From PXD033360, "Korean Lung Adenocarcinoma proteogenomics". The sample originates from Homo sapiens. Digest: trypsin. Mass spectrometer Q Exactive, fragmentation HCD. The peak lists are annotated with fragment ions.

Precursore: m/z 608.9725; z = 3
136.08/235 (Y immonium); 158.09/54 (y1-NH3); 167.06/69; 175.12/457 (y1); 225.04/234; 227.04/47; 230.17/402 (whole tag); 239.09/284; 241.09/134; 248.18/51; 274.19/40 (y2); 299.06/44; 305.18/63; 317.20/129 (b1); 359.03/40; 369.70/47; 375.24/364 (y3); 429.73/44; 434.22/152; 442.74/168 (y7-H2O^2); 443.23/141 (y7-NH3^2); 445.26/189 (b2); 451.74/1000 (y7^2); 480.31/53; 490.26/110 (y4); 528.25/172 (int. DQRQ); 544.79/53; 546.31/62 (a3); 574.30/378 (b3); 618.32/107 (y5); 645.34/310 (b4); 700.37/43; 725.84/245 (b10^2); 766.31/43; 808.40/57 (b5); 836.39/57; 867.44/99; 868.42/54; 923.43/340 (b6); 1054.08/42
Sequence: [TMT6plex]-SQEAYDQRQDTVR
Estimated probability: 99%
Calculated monoisotopic mass: 1823.8965 Da
Precursor error: -0.5 ppm
Explained intensity: 75%
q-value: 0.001
Protein match: Tubulin-folding cofactor B (TBCB, Q99426)
Residues: 110-122
Taxon: Homo sapiens
Peptide ends: one end was not made by the enzyme